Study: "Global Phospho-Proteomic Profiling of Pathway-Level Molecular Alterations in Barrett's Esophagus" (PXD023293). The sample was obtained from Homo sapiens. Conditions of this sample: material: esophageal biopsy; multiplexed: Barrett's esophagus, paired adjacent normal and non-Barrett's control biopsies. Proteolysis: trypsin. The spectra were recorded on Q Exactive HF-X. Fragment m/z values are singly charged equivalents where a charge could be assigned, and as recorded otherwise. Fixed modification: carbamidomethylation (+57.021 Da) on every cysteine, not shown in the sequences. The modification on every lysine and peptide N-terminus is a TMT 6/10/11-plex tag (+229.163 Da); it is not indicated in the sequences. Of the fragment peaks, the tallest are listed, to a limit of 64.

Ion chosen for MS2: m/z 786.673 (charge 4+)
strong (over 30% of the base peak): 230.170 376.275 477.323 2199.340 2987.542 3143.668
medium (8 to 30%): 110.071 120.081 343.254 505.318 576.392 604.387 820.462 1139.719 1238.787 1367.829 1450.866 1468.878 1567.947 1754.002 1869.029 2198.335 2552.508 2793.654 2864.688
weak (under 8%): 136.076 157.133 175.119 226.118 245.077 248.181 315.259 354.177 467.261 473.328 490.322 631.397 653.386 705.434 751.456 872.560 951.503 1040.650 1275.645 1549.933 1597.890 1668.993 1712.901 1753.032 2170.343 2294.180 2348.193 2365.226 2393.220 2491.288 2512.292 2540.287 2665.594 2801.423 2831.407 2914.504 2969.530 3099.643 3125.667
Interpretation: LFYSTFATDDRKEGMTAFVEK - almost certain, 99%
Modifications: only the fixed ones | Elemental formula: C135[13C]12H226N29[15N]3O41S | Intensity explained: 43% | Bond coverage: 10 of 20 | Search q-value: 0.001 | Organism: Homo sapiens
Explained peaks: 120.08 = imm(F); 136.08 = imm(Y); 230.17 = cleaved tag; 315.26 = a1; 343.25 = b1; 376.28 = y1; 490.32 = b2; 505.32 = y2; 604.39 = y3; 653.39 = b3; 751.46 = y4; 1275.65 = b9; 1597.89 = y10; 1754.00 = y11; 1869.03 = y12; 2365.23 = a17; 2393.22 = b17; 2491.29 = y18; 2512.29 = a18; 2540.29 = b18; 2801.42 = y20; 3143.67 = parent